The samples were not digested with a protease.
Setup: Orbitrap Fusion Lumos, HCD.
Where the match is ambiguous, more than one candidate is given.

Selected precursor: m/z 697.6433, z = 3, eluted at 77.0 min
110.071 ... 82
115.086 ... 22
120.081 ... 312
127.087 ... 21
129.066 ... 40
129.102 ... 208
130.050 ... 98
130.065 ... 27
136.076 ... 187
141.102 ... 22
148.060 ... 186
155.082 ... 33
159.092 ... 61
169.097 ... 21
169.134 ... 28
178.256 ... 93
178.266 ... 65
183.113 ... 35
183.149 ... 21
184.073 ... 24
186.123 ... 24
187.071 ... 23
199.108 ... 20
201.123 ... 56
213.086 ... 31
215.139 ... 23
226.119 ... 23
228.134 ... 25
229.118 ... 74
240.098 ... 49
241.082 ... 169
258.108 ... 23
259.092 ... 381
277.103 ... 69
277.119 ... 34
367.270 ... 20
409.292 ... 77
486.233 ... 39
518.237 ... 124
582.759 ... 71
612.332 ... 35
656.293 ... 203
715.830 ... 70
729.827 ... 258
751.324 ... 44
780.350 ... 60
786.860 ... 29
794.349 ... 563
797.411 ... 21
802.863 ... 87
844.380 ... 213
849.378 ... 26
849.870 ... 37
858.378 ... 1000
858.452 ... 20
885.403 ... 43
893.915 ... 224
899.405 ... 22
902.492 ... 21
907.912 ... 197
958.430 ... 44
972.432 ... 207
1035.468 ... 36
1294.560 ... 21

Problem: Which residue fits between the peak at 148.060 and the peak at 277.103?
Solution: Observed 129.043, residue mass 129.043, matched to glutamate (E).

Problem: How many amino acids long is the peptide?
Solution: The peptide is 16 residues long.

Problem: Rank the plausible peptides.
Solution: VDRDRFMDEFFEQVEE
Confidence: 0.99

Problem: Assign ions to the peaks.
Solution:
F immonium	120.081
y1-H2O+	130.050
y1+	148.060
int(VE-CO)	201.123
int(QV)	228.134
int(VE)	229.118
int(EQ-H2O)	240.098
int(EQ)	258.108
y2-H2O+	259.092
y2+	277.103
int(EF)	277.119
b4+	486.233
b8++	518.237
b9++	582.759
b10++	656.293
b11++	729.827
b12++	794.349
b13-H2O++	849.378
b13-NH3++	849.870
b13++	858.378
b14-NH3++	899.405
b14++	907.912
b15++	972.432
b8+	1035.468
b10-NH3+	1294.560

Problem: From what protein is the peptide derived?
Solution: Syntaxin-1A (STX1A, Q16623), residues 24 to 39.

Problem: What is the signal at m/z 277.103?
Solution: The ion y2+ gives the peak at m/z 277.103; it corresponds to the last 2 residues (EE), charge 1+.

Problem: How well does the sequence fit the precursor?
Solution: By calculation the m/z is 697.6423, which means an error of +1.4 ppm.

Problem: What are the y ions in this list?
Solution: y1 and y2.